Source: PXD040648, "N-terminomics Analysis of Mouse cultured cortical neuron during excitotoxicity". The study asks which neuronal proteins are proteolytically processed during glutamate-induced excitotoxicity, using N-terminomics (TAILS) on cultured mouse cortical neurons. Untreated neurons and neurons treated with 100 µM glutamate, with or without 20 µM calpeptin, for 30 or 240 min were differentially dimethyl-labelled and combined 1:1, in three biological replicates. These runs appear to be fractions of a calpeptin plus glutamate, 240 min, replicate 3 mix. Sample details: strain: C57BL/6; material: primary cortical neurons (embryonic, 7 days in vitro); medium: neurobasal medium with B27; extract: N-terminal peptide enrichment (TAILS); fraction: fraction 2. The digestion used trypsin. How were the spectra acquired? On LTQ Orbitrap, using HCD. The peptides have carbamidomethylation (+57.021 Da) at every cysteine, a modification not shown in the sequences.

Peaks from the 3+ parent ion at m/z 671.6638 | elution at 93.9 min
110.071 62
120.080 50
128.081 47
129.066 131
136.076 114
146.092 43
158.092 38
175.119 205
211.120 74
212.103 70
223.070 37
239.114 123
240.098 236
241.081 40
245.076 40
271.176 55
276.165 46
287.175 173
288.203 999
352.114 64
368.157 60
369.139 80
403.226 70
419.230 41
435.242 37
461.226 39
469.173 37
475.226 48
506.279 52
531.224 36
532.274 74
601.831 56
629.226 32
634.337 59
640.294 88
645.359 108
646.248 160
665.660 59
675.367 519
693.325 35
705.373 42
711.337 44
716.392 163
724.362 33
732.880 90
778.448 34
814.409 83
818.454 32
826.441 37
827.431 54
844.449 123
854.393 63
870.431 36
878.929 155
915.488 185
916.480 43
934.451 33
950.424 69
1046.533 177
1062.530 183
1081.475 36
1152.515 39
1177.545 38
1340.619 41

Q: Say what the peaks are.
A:
y1 +R: 175.119
y2 +L: 288.203
y3 +D: 403.226
y4 +E: 532.274
y5 +L: 645.359
y6 +A: 716.392
y7 +Q: 844.449
y8 +A: 915.488
y9 +M: 1046.533
y10(2+) +K(me2): 601.831
y11(2+) +F: 675.367
y12(2+) +D: 732.880
y13(2+) +Y: 814.409
y14(2+) +E: 878.929
y1-NH3: 158.092
y2-NH3: 271.176
y7-H2O: 826.441
y7-NH3: 827.431
y12-NH3(2+): 724.362
y14-NH3(2+): 870.431
y15-NH3(2+): 934.451
b2-H2O: 239.114
b2-NH3: 240.098
b3-H2O: 368.157
b3-NH3: 369.139
b4-H2O: 531.224
b5-H2O: 646.248
b7-NH3: 950.424
b7-H2O(2+): 475.226
b8-NH3: 1081.475
b9-NH3: 1152.515
b10-H2O(2+): 640.294
b14-H2O(2+): 854.393
precursor-H2O(3+): 665.660
internal ED: 245.076
internal DFK(me2): 419.230
internal FK(me2)M: 435.242
internal FK(me2)MA: 506.279
Imm-F: 120.080
Imm-Y: 136.076

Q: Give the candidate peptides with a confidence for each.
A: QQEYDFK(me2)MAQALEDLR (0.90)

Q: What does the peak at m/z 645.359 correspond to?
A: m/z 645.359 is assigned as y5, that is, the last 5 residues (LEDLR), charge 1+.

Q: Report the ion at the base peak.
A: m/z 288.203, ion y2, the last 2 residues (LR), charge 1+.

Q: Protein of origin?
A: Lamin-B2 (Lmnb2, P21619), residues 227 to 242.